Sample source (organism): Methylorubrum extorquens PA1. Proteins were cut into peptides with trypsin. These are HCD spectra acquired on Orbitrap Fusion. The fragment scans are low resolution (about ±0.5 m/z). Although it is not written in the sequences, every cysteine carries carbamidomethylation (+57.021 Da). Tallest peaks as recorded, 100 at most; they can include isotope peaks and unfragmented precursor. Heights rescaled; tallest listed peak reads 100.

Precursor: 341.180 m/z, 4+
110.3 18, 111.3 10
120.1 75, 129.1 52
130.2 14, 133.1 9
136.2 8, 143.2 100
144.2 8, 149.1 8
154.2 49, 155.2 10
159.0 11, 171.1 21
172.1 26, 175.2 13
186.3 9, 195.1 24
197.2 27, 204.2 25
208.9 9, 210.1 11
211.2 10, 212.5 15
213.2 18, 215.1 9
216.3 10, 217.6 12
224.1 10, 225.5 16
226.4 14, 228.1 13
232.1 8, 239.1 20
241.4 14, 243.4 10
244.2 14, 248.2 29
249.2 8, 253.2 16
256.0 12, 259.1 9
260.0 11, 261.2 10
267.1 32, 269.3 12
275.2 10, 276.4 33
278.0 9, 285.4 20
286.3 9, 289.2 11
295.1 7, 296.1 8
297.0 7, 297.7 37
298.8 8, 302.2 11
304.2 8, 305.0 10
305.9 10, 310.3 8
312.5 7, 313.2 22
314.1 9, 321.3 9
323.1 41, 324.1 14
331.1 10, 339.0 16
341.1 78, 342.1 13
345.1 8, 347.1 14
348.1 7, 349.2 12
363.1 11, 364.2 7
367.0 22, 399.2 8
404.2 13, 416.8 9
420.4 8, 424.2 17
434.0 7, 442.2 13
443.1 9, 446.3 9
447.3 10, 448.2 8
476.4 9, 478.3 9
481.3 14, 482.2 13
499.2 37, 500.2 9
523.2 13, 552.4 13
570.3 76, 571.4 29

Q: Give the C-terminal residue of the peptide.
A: K (lysine).

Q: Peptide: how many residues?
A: The peptide has 13 residues.

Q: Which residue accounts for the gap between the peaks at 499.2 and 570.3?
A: A residue mass of 71.0, that of alanine (A), matches the observed gap of 71.1.

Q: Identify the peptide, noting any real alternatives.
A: FKSCVAVAGTHGK
Assignment confidence: almost certain

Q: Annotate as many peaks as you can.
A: 570.3 [y6] | 120.1 [immonium F] | 129.1 [y1-H2O] | 499.2 [y5] | 276.4 [b2] | 571.4 [y6 13C] | 204.2 [y2] | 442.2 [y4] | 523.2 [b4] | 363.1 [b3 or y11³⁺] | 500.2 [y5 13C] | 420.4 [y9²⁺]

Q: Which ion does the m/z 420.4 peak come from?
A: The peak at m/z 420.4 belongs to y9²⁺, i.e. the last 9 residues (VAVAGTHGK), charge 2+.

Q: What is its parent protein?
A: UDP-N-acetylmuramate--L-alanine ligase (murC, A9VWV4), residues 106 to 118.

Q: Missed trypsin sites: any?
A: Missed after K2; count 1.